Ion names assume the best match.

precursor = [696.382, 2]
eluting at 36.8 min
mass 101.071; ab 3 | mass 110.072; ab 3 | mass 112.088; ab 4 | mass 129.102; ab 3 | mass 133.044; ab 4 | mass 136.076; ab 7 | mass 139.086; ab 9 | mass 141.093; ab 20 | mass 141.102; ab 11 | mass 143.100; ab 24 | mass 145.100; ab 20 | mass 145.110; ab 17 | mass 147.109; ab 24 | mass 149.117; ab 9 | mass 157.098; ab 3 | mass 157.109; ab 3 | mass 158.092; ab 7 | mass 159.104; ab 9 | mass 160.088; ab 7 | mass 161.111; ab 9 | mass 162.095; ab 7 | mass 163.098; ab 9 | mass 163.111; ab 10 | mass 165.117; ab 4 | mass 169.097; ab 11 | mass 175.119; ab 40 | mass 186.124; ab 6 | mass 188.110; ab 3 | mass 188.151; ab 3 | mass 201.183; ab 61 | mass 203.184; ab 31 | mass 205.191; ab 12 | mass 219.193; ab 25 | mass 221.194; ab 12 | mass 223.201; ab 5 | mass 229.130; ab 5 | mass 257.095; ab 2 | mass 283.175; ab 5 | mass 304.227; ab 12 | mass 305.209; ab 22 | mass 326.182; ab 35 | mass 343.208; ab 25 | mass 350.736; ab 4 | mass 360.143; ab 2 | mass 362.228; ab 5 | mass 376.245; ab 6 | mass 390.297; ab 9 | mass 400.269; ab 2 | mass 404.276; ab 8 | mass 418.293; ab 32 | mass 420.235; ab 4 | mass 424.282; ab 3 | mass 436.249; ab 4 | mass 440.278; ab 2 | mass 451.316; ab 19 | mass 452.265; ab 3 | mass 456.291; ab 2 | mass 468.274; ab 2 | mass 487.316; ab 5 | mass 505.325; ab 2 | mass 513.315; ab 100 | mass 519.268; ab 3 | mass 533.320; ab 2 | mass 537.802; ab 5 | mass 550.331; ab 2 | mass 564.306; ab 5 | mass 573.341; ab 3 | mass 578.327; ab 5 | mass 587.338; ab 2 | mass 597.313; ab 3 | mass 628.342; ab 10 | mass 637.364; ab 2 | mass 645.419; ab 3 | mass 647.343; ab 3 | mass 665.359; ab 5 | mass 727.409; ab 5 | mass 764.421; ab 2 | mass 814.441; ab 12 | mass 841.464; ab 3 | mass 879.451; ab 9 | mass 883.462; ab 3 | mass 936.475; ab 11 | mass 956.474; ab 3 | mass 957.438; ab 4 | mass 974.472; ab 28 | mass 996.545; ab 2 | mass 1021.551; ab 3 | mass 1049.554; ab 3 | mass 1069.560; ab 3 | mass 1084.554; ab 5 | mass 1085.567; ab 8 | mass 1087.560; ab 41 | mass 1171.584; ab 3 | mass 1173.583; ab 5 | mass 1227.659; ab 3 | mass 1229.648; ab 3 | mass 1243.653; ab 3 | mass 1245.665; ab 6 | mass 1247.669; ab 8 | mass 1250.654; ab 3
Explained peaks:
y1: 175.119
y3: 343.208
y4: 456.291
y5: 513.315
y6: 628.342
y7: 727.409
y8: 814.441
y9: 974.472
b1: 418.293
b2: 578.327
b3: 665.359
b4: 764.421
b5: 879.451
b6: 936.475
b7: 1049.554
y1-H2O: 157.109
y1-NH3: 158.092
y2-NH3: 229.130
y3-NH3: 326.182
y9-NH3: 957.438
b3-H2O: 647.343
a1: 390.297
a2: 550.331
a3: 637.364
imm. R-NH3: 112.088
imm. C(cam): 133.044
Best match: (+304.21)-IC(+57.02)SVDGIPAR
Match probability: 0.99
Modified residues: an iTRAQ 8-plex tag on the N-terminus and carbamidomethylation on C2 | Monoisotopic mass: 1390.7545 Da | Intensity explained: 37% | Cleavages seen: 8 of 9 | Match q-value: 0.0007 | Protein's organism: Homo sapiens | Neutral mass: 1390.749 Da | Order not shown by the fragments: P8-A9

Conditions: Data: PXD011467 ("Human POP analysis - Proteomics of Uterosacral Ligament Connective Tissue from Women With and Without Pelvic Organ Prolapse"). The sample material stems from Homo sapiens. Sample conditions: material: uterosacral ligament connective tissue. Digestion protease: trypsin. Spectra from Q Exactive.